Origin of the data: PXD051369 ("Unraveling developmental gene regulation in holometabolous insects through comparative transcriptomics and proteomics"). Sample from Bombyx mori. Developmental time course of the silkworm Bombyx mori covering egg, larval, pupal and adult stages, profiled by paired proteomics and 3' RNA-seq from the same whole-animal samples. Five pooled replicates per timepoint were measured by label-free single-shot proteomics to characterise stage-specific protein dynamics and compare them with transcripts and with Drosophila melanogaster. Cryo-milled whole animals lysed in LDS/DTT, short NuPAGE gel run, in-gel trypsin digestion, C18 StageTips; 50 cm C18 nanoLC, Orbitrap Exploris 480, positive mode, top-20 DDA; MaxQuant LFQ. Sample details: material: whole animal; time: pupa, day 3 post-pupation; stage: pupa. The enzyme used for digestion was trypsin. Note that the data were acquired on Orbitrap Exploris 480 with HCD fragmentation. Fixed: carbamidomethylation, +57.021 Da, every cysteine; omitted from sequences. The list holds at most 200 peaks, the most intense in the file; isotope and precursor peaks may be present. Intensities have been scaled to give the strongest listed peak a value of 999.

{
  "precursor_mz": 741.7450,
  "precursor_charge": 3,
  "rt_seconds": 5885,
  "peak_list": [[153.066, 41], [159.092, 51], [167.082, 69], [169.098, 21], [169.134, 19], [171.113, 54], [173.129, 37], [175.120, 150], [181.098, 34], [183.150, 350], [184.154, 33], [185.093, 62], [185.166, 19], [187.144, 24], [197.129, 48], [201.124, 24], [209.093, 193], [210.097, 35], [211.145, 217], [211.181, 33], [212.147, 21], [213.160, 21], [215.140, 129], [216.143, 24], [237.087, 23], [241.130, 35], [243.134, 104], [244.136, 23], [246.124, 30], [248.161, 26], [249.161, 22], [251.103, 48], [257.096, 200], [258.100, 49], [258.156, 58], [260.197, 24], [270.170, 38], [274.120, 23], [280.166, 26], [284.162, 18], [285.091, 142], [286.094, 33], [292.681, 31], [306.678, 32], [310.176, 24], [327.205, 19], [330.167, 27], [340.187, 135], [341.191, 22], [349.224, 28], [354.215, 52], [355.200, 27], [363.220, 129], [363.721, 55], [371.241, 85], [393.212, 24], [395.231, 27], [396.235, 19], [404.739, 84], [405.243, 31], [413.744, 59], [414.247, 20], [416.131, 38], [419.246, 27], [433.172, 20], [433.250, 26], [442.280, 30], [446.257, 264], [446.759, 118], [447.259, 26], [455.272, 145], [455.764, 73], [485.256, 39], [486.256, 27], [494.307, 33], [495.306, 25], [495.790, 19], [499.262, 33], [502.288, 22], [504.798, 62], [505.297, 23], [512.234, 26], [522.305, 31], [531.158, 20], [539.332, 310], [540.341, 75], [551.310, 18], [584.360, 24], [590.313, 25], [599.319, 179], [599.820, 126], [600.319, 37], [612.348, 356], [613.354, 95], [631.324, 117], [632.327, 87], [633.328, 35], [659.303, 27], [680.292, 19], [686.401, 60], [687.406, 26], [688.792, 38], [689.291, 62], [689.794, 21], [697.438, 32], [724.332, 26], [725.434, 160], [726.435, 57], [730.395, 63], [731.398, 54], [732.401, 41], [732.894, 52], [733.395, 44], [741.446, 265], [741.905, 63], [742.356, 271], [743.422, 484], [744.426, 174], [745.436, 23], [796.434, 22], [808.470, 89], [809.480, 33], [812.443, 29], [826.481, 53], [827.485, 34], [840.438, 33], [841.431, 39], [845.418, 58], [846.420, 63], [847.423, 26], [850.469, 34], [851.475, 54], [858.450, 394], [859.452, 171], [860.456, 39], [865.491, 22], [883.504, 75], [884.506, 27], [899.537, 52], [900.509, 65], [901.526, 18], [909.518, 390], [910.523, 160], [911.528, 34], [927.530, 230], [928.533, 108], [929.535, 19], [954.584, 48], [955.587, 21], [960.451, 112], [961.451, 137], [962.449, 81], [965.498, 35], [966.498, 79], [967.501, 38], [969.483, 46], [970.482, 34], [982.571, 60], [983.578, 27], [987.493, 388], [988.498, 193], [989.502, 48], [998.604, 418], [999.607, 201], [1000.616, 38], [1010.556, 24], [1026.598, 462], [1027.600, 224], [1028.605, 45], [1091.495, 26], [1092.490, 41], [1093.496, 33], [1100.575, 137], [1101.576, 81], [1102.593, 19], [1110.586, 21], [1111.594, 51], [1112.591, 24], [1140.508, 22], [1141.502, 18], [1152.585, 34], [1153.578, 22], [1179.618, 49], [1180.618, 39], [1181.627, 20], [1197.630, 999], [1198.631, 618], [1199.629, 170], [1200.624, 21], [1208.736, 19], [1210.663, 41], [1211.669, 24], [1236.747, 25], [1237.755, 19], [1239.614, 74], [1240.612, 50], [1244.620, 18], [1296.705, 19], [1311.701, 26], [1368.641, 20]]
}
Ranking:
  TRPGSIITTVPLEN[Deamidated]GFPAPVR	99%
PTMs: deamidation on N14
Formula: C100H163N27O30
Theoretical neutral mass: 2222.2059 Da
Precursor mass error: +3.3 ppm
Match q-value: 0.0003
Protein: Venom dipeptidyl peptidase 4 (100270778, A0A8R2R648)
Observed mass: 2222.213 Da
Peak assignments: 175.120: y1; 371.241: y3; 442.280: y4; 539.332: y5; 270.170: y5^2; 686.401: y6; 743.422: y7; 858.450: y8; 987.493: y9; 1100.575: y10; 1197.630: y11; 599.319: y11^2; 1296.705: y12; 258.156: b2; 499.262: b5; 612.348: b6; 306.678: b6^2; 725.434: b7; 363.220: b7^2; 826.481: b8; 413.744: b8^2; 927.530: b9; 1026.598: b10; 1236.747: b12; 354.215: y3-17; 522.305: y5-17; 841.431: y8-17; 969.483: y9-18; 1179.618: y11-18; 590.313: y11-18^2; 241.130: b2-17; 808.470: b8-18; 404.739: b8-18^2; 909.518: b9-18; 504.798: b10-18^2; 697.438: a7; 899.537: a9; 998.604: a10; 1208.736: a12; 169.098: internal-PA; 169.134: internal-VP-28; 173.129: internal-SI-28; 183.150: internal-PL-28; 187.144: internal-IT-28; 197.129: internal-VP; 201.124: internal-SI; 211.145: internal-PL; 215.140: internal-IT; 243.134: internal-LE; 340.187: internal-PLE; 355.200: internal-PGSI; 512.234: internal-PLEN[Deamidated]G; 659.303: internal-PLEN[Deamidated]GF; 184.154: internal-PL-28+i; 212.147: internal-PL+i; 216.143: internal-IT+i; 244.136: internal-LE+i; 341.191: internal-PLE+i; 363.721: b7^2+i; 405.243: b8-18^2+i; 414.247: b8^2+i; 505.297: b10-18^2+i; 599.820: y11^2+i; 600.319: y11^2+2i; 613.354: b6+i; 687.406: y6+i; 726.435: b7+i; 744.426: y7+i; 745.436: y7+2i; 809.480: b8-18+i; 827.485: b8+i; 859.452: y8+i; 860.456: y8+2i; 910.523: b9-18+i; 911.528: b9-18+2i; 928.533: b9+i; 929.535: b9+2i; 970.482: y9-18+i; 988.498: y9+i; 989.502: y9+2i; 999.607: a10+i; 1000.616: a10+2i; 1027.600: b10+i; 1028.605: b10+2i; 1101.576: y10+i; 1180.618: y11-18+i; 1181.627: y11-18+2i; 1198.631: y11+i; 1199.629: y11+2i; 1200.624: y11+3i; 1237.755: b12+i